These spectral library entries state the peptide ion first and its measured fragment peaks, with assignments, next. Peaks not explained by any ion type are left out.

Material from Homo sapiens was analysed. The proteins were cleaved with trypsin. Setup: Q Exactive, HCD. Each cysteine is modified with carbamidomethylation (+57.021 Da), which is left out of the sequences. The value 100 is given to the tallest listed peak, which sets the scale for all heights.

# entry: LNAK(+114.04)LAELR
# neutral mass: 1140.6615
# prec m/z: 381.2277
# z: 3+
158.093	27% [y1-NH3+]
175.119	51% [y1+]
200.140	13% [a2+]
211.108	11% [b2-NH3+]
228.135	46% [b2+]
271.176	14% [a3+]
288.204	100% [y2+]
299.173	14% [b3+]
399.236	11% [y3-H2O+]
417.247	46% [y3+]
488.283	98% [y4+]
601.368	77% [y5+]
ID confidence: very high, 99%

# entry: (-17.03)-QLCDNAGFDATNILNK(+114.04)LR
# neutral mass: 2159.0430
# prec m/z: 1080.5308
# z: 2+
120.081	9% [imm F]
133.044	32% [imm C(cam)]
158.093	5% [y1-NH3+]
175.119	44% [y1+]
186.088	7% [int. NA]
197.129	6% [a2+]
225.124	9% [b2+]
230.078	4% [int. DN]
243.109	4% [int. NAG]
276.066	16% [int. CD]
288.203	30% [y2+]
301.115	6% [int. DNA]
357.158	4% [a3+]
385.155	59% [b3+]
390.109	37% [int. CDN]
391.161	3% [int. AGFD]
461.146	5% [int. CDNA]
500.183	19% [b4+]
530.343	19% [y3+]
586.232	5% [a5+]
596.215	7% [b5-H2O+]
597.199	4% [b5-NH3+]
614.225	20% [b5+]
627.358	5% [y4-NH3+]
644.386	42% [y4+]
667.253	12% [b6-H2O+]
668.240	5% [b6-NH3+]
685.263	100% [b6+]
724.274	4% [b7-H2O+]
725.259	17% [b7-NH3+]
742.285	12% [b7+]
757.470	47% [y5+]
870.555	15% [y6+]
967.572	3% [y7-NH3+]
984.598	25% [y7+]
987.356	4% [b9-NH3+]
1085.646	24% [y8+]
1139.659	4% [y9-NH3+]
1156.684	25% [y9+]
1254.693	5% [y10-NH3+]
1271.711	27% [y10+]
1418.782	10% [y11+]
1458.777	4% [y12-NH3+]
1475.801	27% [y12+]
1546.836	7% [y13+]
ID confidence: very high, 99%

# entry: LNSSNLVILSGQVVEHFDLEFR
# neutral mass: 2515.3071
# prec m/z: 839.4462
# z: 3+
101.072	22% [imm Q]
102.056	12% [imm E]
110.072	59% [imm H]
120.081	99% [imm F]
173.129	14% [int. LS-CO]
175.119	39% [y1+]
183.113	63% [int. LS-H2O]
185.165	39% [int. LV-CO]
186.088	20% [int. GQ]
199.181	37% [int. IL-CO]
200.140	35% [a2+]
201.124	23% [int. LS]
202.083	35% [int. NS]
211.108	34% [b2-NH3+]
213.160	47% [int. LV]
227.176	25% [int. IL]
228.135	100% [b2+]
273.120	29% [int. SGQ]
289.115	20% [int. NSS]
297.156	13% [b3-H2O+]
315.167	39% [b3+]
322.188	71% [y2+]
326.245	13% [int. LVI]
327.203	21% [int. NLV]
366.178	13% [int. VEH]
372.189	22% [int. SGQV]
374.204	15% [a4+]
384.188	14% [b4-H2O+]
386.205	15% [int. LSGQ]
402.200	20% [b4+]
414.236	12% [int. SNLV]
499.216	21% [b5-NH3+]
516.244	14% [b5+]
564.316	37% [y4+]
612.301	11% [b6-NH3+]
679.344	25% [y5+]
781.888	29% [y13++]
782.388	41% [y13++ isotope]
826.412	28% [y6+]
894.972	25% [y15++]
895.473	41% [y15++ isotope]
944.503	14% [y16++]
945.007	28% [y16++ isotope]
963.471	39% [y7+]
1092.513	36% [y8+]
1191.583	38% [y9+]
1290.649	19% [y10+]
1475.729	14% [y12+]
1562.765	14% [y13+]
ID confidence: very high, 99%

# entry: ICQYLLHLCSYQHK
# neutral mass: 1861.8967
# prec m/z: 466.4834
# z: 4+
101.072	12% [imm Q]
110.072	100% [imm H]
129.103	35% [y1-H2O+]
130.087	26% [y1-NH3+]
133.044	25% [imm C(cam)]
136.076	50% [imm Y]
147.113	26% [y1+]
246.127	8% [a2+]
266.162	12% [y2-H2O+]
274.122	12% [b2+]
284.172	16% [y2+]
364.235	10% [int. LLH]
395.202	6% [y3-NH3+]
536.756	19% [y8++]
593.295	9% [y9++]
649.838	6% [y10++]
662.329	8% [y5+]
731.371	7% [y11++]
822.359	10% [y6+]
935.443	13% [y7+]
ID confidence: very high, 99%